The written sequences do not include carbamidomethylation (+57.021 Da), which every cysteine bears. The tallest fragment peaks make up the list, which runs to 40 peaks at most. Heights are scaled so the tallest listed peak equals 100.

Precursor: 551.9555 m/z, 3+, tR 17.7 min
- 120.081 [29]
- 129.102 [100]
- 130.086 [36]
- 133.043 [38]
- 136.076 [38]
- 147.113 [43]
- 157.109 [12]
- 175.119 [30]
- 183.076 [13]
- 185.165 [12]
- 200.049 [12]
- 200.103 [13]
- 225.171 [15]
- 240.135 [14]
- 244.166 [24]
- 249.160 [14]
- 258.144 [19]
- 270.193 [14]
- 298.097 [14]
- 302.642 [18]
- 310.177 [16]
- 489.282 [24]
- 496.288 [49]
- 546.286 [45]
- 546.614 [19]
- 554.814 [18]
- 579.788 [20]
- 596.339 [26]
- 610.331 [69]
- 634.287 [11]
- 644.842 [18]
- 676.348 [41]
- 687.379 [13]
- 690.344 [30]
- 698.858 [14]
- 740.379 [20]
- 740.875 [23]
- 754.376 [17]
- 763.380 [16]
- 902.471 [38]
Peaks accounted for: {"y1 +K": 147.113, "y10++": 579.788, "b2 +RL": 270.193, "b4 +PE": 496.288, "b8++": 489.282, "b11++ +GGQ": 610.331, "b12++ +C": 690.344, "b13++ +Q": 754.376, "y1-H2O": 129.102, "y1-NH3": 130.086, "y2-NH3": 258.144, "y13-H2O++": 740.379, "b3-H2O++": 175.119, "b4-NH3++": 240.135, "imm. C(cam)": 133.043, "y13-H2O++ 13C": 740.875}
Interpretation: RLPEPLRDGGQCQK
Certainty: very likely
Alternative assignments: n/a
PTMs: only the fixed ones; Molecular formula: C68H116N24O22S; Theoretical neutral mass: 1652.8417 Da; Backbone bonds with an ion: 6 of 13; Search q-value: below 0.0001; Organism: Echinococcus multilocularis; Stretches of unproven order: R1-L2, P3-E4, P5-D8, G9-Q11

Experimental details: Biological source: Echinococcus multilocularis. Digestion of the proteins employed trypsin. Fragmentation used: HCD.